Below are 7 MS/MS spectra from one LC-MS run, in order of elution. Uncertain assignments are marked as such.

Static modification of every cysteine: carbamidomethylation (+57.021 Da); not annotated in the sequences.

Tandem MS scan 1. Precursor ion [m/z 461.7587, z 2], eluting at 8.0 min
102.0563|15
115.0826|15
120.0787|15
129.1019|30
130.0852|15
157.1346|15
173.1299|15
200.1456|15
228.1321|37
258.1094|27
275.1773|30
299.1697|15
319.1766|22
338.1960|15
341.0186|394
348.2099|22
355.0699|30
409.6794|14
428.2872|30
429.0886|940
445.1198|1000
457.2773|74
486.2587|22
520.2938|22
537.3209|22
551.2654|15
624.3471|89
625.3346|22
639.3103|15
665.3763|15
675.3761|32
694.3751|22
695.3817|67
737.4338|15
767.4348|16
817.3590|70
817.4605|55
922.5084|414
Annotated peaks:
| m/z | ion |
|---|---|
| 120.08 | immonium F |
| 129.10 | y1-H2O |
| 130.09 | y1-NH3 |
| 228.13 | b3 |
| 299.17 | b4 |
| 520.29 | y4-NH3 |
| 537.32 | y4 |
| 624.35 | y5 |
| 695.38 | y6 |
| 922.51 | precursor |
Ranking:
- GGIASSFRK	highly likely, 90%
Formula: C40H67N13O12
Bond coverage: 3 of 8
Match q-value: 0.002
Observed mass: 921.503 Da

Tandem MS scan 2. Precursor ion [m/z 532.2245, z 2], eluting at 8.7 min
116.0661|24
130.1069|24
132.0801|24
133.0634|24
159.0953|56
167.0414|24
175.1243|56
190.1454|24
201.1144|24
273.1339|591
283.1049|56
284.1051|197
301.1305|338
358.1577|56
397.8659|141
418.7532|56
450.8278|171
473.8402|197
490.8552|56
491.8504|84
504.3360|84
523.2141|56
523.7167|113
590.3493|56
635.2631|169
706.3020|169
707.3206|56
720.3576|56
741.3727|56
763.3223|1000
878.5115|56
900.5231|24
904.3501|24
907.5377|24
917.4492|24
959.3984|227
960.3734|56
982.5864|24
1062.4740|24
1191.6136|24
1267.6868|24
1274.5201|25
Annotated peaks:
| m/z | ion |
|---|---|
| 273.13 | a2 |
| 284.11 | b2-NH3 |
| 301.13 | b2 |
| 523.72 | precursor-NH3^2 |
| 635.26 | y5 |
| 706.30 | y6 |
| 763.32 | y7 |
Ranking:
- NWGADSEER	highly likely, 90%
Formula: C43H62N14O18
Bond coverage: 3 of 8
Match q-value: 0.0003
Observed mass: 1062.434 Da

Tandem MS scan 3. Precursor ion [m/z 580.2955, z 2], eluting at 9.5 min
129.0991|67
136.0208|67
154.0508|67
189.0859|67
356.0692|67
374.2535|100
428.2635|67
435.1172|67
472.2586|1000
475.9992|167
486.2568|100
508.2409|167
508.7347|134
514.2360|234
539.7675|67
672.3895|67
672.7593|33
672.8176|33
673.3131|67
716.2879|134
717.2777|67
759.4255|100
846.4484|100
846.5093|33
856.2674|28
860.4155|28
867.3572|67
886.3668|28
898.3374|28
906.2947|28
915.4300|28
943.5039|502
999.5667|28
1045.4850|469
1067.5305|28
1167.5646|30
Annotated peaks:
| m/z | ion |
|---|---|
| 189.09 | a2 |
| 472.26 | y9^2 |
| 672.39 | y6 |
| 759.43 | y7 |
| 846.45 | y8 |
| 943.50 | y9 |
Ranking:
- SEPSSPEVISK	highly likely, 90%
Formula: C49H82N12O20
Bond coverage: 4 of 10
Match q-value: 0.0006
Observed mass: 1158.576 Da

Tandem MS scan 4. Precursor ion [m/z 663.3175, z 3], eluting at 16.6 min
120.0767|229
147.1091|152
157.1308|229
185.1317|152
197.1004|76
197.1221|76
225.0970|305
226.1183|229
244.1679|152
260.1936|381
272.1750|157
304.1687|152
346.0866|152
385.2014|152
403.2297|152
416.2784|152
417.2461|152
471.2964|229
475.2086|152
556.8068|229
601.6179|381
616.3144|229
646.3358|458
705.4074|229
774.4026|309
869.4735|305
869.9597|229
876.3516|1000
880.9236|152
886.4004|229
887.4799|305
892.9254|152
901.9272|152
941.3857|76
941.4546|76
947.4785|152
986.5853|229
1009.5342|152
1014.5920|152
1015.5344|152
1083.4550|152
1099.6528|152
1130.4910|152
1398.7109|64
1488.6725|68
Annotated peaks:
| m/z | ion |
|---|---|
| 556.81 | y10^2 |
| 646.34 | y6 |
| 774.40 | y7 |
| 869.47 | y8-H2O |
| 876.35 | b7 |
| 887.48 | y8 |
| 1015.53 | y9 |
| 1083.46 | b9-H2O |
Ranking:
- FHSDYPEPQLQSPTDVK	highly likely, 90%
Formula: C89H130N22O30
Bond coverage: 5 of 16
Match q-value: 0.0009
Observed mass: 1986.931 Da

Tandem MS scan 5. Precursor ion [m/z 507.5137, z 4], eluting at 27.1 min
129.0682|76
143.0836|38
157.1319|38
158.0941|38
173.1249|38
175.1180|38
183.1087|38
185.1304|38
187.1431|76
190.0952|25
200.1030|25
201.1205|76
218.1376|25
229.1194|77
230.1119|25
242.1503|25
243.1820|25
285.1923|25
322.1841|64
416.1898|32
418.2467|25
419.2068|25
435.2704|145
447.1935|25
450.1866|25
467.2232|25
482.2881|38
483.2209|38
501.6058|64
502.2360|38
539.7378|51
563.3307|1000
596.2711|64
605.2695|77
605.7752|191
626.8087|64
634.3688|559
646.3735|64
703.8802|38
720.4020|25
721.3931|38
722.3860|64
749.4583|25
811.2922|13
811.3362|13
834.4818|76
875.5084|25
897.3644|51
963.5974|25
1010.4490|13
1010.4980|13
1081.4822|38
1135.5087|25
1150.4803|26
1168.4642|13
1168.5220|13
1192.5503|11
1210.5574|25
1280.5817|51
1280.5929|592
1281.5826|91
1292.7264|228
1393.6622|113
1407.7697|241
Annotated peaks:
| m/z | ion |
|---|---|
| 158.09 | y1-NH3 |
| 175.12 | y1 |
| 200.10 | internal-AAG |
| 201.12 | internal-SI |
| 218.14 | y3^2 |
| 242.15 | internal-GAL |
| 322.18 | y2 |
| 418.25 | y3-NH3 |
| 435.27 | y3 |
| 563.33 | y5 |
| 596.27 | b12-H2O^2 |
| 605.27 | b12^2 |
| 634.37 | y6 |
| 875.51 | y9 |
| 897.36 | b8 |
| 1010.45 | b9 |
| 1081.48 | b10 |
| 1135.51 | b11-NH3 |
| 1280.58 | b13 |
| 1393.66 | b14 |
Ranking:
- EKHDDANSIAAGALAGALFR	almost certain, 99%
Formula: C87H139N27O29
Bond coverage: 11 of 19
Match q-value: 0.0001
Observed mass: 2026.026 Da

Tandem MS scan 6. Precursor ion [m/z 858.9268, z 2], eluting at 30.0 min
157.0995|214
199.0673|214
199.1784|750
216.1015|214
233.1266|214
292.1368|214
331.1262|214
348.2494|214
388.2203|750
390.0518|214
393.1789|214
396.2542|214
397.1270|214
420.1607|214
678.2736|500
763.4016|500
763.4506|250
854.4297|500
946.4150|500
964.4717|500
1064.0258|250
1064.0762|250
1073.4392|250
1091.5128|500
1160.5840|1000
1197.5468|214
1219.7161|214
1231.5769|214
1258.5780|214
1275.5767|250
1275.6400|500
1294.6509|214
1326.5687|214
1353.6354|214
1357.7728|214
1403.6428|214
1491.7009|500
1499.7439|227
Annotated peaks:
| m/z | ion |
|---|---|
| 199.18 | a2 |
| 331.13 | internal-SQD |
| 388.22 | y4 |
| 763.40 | y7 |
| 1160.58 | y10 |
| 1258.58 | y11-NH3 |
| 1275.58 | y11 |
| 1403.64 | y12 |
Ranking:
- ILSQDSYFFDLGPSK	highly likely, 90%
Formula: C80H117N17O25
Bond coverage: 5 of 14
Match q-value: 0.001
Observed mass: 1715.839 Da

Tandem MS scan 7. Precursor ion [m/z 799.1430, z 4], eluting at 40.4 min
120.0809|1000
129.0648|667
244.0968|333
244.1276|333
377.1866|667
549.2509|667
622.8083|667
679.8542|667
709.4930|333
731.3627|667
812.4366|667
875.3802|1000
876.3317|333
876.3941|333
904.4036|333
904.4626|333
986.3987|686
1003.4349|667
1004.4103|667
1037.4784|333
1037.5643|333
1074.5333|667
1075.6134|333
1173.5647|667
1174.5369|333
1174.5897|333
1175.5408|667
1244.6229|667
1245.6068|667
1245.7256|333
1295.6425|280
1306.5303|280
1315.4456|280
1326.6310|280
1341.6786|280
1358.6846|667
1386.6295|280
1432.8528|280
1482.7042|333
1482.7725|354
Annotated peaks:
| m/z | ion |
|---|---|
| 549.25 | y5 |
| 622.81 | b12^2 |
| 875.38 | y7 |
| 904.46 | b17^2 |
| 986.40 | y8-NH3 |
| 1003.43 | y8 |
| 1173.56 | b11 |
| 1244.62 | b12 |
| 1386.63 | y12 |
Ranking:
- IAESEKSLAEDAILSSYNVAVQYYDEASK	about even, 60%
Observed mass: 3192.543 Da

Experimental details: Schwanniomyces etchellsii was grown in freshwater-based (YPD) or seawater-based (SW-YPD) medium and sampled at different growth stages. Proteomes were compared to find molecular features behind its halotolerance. Experimental condition: organism: Schwanniomyces etchellsii; strain: CECT 11406; material: yeast cells. Proteins were subjected to digestion with trypsin. The instrument used was TripleTOF 6600+.